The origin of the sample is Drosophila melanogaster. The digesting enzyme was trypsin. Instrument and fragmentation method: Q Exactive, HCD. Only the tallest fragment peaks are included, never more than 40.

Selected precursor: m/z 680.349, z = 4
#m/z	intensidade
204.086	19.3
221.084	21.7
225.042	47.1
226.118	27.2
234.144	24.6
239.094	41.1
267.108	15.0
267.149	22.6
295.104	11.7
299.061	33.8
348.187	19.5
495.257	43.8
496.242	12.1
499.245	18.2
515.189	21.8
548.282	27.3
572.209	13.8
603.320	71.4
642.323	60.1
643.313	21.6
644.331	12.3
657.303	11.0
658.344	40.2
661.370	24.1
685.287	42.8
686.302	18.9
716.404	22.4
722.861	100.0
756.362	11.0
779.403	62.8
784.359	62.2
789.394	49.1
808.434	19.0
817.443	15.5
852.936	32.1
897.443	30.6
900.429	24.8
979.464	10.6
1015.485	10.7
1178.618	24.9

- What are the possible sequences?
  DDFHGLVLPAIHEIFPQFFFNSK
Probability correct: 99%

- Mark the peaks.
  [(226.118, "internal PQ"), (234.144, "y2+"), (267.108, "internal HE"), (348.187, "y3+"), (495.257, "y4+"), (499.245, "y8-NH3++"), (515.189, "b4+"), (548.282, "internal PAIHE"), (572.209, "b5+"), (642.323, "y5+"), (658.344, "b12++"), (661.370, "internal PAIHEI"), (685.287, "b6+"), (716.404, "y18+++"), (722.861, "b13++"), (756.362, "a7+"), (779.403, "b14++"), (784.359, "b7+"), (789.394, "y6+"), (852.936, "b15++"), (897.443, "b8+"), (900.429, "y7-NH3+"), (1178.618, "b11+")]

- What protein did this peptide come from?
  Larval serum protein 1 alpha chain (Lsp1alpha, P11995), residues 150 to 172.

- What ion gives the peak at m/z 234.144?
  The peak at m/z 234.144 comes from y2+, that is, the last 2 residues (SK), charge 1+.